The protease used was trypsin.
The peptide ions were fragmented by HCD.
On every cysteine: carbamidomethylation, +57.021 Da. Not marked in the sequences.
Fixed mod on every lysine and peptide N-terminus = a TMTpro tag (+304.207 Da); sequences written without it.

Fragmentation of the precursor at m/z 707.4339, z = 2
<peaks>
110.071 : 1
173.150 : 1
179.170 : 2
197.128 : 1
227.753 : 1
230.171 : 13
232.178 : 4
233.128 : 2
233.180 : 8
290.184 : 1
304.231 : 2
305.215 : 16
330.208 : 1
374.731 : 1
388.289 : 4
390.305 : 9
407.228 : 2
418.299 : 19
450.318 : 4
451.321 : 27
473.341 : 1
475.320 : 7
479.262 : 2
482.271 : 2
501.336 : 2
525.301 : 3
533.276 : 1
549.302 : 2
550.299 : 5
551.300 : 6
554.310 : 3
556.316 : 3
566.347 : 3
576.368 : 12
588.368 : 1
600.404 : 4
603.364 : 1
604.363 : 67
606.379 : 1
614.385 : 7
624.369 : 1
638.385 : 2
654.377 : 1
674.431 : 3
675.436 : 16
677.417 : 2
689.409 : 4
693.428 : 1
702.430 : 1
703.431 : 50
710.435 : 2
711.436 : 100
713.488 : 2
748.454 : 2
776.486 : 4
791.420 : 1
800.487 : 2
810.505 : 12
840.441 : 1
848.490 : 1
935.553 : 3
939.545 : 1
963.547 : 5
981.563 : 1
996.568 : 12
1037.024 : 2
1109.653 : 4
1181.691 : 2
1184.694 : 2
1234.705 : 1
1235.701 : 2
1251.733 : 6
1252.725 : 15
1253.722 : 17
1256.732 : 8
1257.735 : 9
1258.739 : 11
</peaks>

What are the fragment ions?
y1 = 451.32; y2 = 614.39; y3 = 711.44; y4 = 810.51; y5 = 939.55; y6 = 996.57; b1 = 418.30; b2 = 475.32; b3 = 604.36; b4 = 703.43; b5 = 800.49; b6 = 963.55; y3-H2O = 693.43; a1 = 390.31; a3 = 576.37; a4 = 675.44; a6 = 935.55; int. VP = 197.13; whole tag = 305.22

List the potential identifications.
LGEVPYK
Confidence: very strong, 99%